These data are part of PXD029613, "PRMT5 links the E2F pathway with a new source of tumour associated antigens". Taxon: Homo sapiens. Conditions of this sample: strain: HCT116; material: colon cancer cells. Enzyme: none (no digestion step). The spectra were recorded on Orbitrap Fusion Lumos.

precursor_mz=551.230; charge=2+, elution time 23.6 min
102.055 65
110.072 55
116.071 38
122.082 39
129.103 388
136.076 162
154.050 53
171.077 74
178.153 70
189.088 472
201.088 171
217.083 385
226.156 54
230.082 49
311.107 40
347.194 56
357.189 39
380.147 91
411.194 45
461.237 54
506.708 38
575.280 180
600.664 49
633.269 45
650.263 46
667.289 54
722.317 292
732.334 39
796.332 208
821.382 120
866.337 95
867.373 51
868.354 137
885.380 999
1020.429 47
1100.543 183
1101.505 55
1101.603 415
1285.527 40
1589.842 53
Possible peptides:
1) SEYM[Oxidation]NNKEA (high, 99%)
Molecular formula: C44H68N12O19S | Explained intensity: 62% | Cleavages seen: 6 of 8 | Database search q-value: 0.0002 | From protein: Protein Red (IK, Q13123) | Residues: 490-498 | Organism: Homo sapiens
Peak identities: y(3) +KEA at 347.19 | y(4) +N at 461.24 | y(5) +N at 575.28 | y(6) +M[Oxidation] at 722.32 | y(7) +Y at 885.38 | b(2) +SE at 217.08 | b(3) +Y at 380.15 | b(8)++ at 506.71 | y(2)-H2O at 201.09 | y(7)-CH4SO at 821.38 | y(7)-H2O at 867.37 | y(7)-NH3 at 868.35 | b(7)-NH3 at 866.34 | a(2) at 189.09 | YM[Oxidation] internal at 311.11 | NNK internal at 357.19 | imm(E) at 102.06 | imm(Y) at 136.08